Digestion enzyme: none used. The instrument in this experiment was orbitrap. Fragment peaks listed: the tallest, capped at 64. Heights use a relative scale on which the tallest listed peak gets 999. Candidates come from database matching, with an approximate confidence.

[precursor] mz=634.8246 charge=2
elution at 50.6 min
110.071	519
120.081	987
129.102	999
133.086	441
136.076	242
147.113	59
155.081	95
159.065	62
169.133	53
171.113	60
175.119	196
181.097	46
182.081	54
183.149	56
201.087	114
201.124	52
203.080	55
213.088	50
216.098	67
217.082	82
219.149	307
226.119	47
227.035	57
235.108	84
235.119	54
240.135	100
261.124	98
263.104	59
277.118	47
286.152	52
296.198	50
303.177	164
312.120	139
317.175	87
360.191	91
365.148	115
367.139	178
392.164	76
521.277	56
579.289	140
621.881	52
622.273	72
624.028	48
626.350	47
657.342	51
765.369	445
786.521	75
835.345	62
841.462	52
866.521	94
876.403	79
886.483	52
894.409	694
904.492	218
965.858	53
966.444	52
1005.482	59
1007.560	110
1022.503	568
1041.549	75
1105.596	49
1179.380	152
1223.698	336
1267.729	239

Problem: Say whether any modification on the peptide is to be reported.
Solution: No modifications to list.

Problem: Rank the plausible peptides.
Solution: FVKEWFEQR
Posterior probability: 99%
Close rivals: -

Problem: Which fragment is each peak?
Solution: y1 at 175.12, y2 at 303.18, y4 at 579.29, y5 at 765.37, y6 at 894.41, y7 at 1022.50, y2-NH3 at 286.15, y6-H2O at 876.40, y7-NH3 at 1005.48, a2 at 219.15, immonium F at 120.08

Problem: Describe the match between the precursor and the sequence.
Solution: The mass error is -0.2 ppm, as the calculated m/z is 634.8248.

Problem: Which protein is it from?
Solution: Zinc finger E-box-binding homeobox 2 (ZEB2, O60315), residues 687 to 695.

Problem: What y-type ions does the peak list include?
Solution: y1, y2, y4, y5, y6 and y7.

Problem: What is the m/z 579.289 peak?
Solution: The identity of the m/z 579.289 peak is y4: the last 4 residues (FEQR), charge 1+.